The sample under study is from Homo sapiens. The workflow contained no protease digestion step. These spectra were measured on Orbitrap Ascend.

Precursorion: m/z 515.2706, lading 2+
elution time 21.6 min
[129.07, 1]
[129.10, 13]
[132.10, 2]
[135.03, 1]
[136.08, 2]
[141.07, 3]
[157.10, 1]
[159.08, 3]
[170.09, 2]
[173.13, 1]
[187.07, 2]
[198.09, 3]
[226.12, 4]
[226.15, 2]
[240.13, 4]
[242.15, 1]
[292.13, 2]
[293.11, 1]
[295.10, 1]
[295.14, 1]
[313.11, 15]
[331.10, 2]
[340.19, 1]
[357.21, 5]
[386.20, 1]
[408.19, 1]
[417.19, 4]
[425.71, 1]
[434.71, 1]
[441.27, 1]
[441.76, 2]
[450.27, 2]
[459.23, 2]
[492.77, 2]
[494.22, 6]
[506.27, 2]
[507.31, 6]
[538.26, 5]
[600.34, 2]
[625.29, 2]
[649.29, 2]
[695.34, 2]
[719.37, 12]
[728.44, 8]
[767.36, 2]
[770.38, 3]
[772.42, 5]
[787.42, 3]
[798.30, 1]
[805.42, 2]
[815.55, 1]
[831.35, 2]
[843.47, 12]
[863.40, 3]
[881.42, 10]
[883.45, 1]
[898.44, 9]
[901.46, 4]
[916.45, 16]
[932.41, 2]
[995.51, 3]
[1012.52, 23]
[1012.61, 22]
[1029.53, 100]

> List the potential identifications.
GEDKRSPQL (99%)

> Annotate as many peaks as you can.
132.10 (y1); 159.08 (a2); 187.07 (b2); 242.15 (y2-H2O); 340.19 (y3-NH3); 357.21 (y3); 506.27 (precursor-H2O++); 600.34 (y5); 728.44 (y6); 770.38 (b7); 843.47 (y7); 881.42 (b8-NH3); 898.44 (b8); 1029.53 (precursor)

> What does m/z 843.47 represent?
For m/z 843.47, the assignment is y7: the last 7 residues (DKRSPQL), charge 1+.

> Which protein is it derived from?
Endoplasmic reticulum metallopeptidase 1 (ERMP1, Q7Z2K6), residues 871 to 879.